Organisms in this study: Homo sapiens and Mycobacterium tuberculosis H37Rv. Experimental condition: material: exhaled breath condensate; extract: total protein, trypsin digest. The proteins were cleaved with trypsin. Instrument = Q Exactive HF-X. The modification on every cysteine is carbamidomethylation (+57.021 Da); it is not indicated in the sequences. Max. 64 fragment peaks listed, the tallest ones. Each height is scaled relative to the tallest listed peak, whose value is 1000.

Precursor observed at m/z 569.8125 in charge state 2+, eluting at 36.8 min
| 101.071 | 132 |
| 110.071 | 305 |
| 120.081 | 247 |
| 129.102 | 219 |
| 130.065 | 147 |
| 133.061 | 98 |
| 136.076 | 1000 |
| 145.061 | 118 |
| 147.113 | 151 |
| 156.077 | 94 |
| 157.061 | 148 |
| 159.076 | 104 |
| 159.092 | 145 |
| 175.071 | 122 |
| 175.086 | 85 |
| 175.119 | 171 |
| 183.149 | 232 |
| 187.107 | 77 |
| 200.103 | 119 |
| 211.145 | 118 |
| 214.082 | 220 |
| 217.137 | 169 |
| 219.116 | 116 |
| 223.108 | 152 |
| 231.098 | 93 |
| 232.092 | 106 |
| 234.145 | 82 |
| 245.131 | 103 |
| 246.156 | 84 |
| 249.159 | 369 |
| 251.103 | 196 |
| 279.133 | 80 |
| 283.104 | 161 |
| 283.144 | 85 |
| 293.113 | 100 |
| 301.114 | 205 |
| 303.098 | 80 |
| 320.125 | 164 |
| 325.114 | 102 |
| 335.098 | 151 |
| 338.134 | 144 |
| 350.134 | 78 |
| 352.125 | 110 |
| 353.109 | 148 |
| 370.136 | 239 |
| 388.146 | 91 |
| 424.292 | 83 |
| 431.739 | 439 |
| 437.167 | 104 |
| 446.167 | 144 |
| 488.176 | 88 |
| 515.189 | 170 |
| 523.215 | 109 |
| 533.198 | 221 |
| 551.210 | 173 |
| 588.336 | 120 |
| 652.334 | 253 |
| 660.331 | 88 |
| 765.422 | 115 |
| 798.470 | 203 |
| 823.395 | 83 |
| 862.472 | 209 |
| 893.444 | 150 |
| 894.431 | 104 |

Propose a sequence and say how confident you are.
LYPITM(ox)GISK
Certainty: high, 99%
Other contenders: none

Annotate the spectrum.
136.076 is imm(Y); 431.739 is y_8 2+; 249.159 is a_2; 652.334 is y_6; 129.102 is y_1-H2O; 862.472 is y_8; 798.470 is y_8-CH4SO; 147.113 is y_1; 588.336 is b_5; 765.422 is y_7; 234.145 is y_2

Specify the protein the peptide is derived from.
Glucose-1-phosphate thymidylyltransferase (rmlA, P9WH13, Mycobacterium tuberculosis), residues 14 to 23.

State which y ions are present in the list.
y1, y2, y6, y7 and y8.

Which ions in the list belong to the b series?
b5.